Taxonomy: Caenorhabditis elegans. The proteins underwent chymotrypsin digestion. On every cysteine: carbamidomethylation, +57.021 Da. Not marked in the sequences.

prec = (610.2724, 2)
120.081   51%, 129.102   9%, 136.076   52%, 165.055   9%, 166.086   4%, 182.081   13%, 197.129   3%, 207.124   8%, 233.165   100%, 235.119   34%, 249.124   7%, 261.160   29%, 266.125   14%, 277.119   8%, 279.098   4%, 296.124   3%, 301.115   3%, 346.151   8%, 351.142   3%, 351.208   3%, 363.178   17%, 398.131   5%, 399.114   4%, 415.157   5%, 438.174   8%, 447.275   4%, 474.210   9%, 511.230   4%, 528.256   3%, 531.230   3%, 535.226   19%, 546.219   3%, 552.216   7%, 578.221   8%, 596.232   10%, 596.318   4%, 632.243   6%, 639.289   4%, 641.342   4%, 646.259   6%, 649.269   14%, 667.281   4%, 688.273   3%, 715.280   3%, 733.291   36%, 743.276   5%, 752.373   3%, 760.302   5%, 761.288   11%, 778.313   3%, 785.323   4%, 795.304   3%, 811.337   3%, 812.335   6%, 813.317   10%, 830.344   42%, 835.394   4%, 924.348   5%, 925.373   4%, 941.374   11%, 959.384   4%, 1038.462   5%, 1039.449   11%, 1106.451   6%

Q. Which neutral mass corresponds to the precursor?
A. M = (m/z − 1.00728) × 2 = 1218.530 Da.

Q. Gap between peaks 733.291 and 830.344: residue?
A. Difference 97.053, in line with proline (P) (residue mass 97.053).

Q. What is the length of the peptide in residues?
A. Its length is 10 residues.

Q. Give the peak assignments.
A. 182.081 y1+, 296.124 y2+, 596.232 y5+, 733.291 y6+, 830.344 y7+, 959.384 y8+, 1106.451 y9+, 261.160 b2+, 752.373 b6+, 1038.462 b9+, 279.098 y2-NH3+, 578.221 y5-H2O+, 715.280 y6-H2O+, 812.335 y7-H2O+, 813.317 y7-NH3+, 941.374 y8-H2O+, 233.165 a2+, 207.124 internal PH-CO, 235.119 internal PH, 249.124 internal FE-CO, 266.125 internal HQ, 277.119 internal FE, 301.115 internal QGD, 363.178 internal PHQ, 415.157 internal QGDN, 438.174 internal HQGD, 511.230 internal FEPH, 535.226 internal PHQGD, 649.269 internal PHQGDN, 120.081 F immonium, 136.076 Y immonium

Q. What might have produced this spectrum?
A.
1) LFEPHQGDNY | 99%

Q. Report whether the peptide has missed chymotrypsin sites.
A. The number of missed sites is 2: after L1 and F2.

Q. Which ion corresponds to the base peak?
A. m/z 233.165, ion a2+, the first 2 residues (LF), charge 1+, minus CO.

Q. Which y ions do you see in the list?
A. y1, y2, y5, y6, y7, y8 and y9.